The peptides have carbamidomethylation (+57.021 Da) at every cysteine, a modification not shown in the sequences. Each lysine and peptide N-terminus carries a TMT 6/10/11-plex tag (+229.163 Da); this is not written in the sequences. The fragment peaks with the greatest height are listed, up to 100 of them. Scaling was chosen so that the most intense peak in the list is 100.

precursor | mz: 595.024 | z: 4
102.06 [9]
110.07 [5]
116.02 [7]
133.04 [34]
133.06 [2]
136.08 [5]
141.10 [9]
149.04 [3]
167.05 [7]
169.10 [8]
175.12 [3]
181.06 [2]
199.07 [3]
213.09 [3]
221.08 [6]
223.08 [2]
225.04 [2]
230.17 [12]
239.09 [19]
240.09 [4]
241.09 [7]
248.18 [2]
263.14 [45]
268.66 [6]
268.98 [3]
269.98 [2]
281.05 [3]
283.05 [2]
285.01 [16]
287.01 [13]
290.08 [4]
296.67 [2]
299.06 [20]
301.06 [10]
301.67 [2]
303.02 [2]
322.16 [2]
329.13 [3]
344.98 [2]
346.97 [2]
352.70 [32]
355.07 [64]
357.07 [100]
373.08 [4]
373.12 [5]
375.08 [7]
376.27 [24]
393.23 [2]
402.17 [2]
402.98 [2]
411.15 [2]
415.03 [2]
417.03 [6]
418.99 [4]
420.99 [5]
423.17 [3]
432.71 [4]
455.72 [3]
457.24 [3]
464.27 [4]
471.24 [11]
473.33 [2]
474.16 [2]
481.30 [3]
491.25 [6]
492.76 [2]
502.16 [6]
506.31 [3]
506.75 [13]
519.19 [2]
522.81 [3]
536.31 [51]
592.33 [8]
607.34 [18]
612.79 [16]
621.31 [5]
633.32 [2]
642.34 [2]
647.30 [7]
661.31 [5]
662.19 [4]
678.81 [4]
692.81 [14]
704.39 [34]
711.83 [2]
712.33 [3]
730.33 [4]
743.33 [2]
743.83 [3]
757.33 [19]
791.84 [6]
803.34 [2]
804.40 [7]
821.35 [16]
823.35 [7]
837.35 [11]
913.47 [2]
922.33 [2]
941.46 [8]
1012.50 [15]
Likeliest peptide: YAQPDHAPDCECPACK (99%)
Chemical formula: C94[13C]8H155N25[15N]2O32S3; Calculated monoisotopic mass: 2376.0703 Da; Share of listed intensity explained: 43%; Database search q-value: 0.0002; Species: Oceanidesulfovibrio marinus
Explained peaks: 536.31 (y2) | 133.04 (Imm-C(cam)) | 704.39 (y4) | 352.70 (y4^2) | 376.27 (y1) | 757.33 (b11^2) | 607.34 (y3) | 612.79 (b9^2) | 1012.50 (b7) | 692.81 (b10^2) | 506.75 (b7^2) | 230.17 (whole tag) | 471.24 (b6^2) | 837.35 (b12^2) | 102.06 (Imm-E) | 592.33 (b3) | 941.46 (b6) | 804.40 (b5) | 502.16 (int PDCE) | 268.66 (y2^2) | 110.07 (Imm-H) | 136.08 (Imm-Y) | 373.12 (int PDC) | 464.27 (b2) | 432.71 (y5^2) | 662.19 (int PDCEC) | 329.13 (int CPA) | 393.23 (b1) | 913.47 (a6)

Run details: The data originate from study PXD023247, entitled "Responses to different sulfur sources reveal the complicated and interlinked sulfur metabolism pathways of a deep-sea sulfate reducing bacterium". The sample was prepared from Oceanidesulfovibrio marinus. Sample details: run type: fraction series; strain: CS1; material: cells. The proteins underwent trypsin digestion. Precursors were fragmented using HCD; instrument: Q Exactive Plus.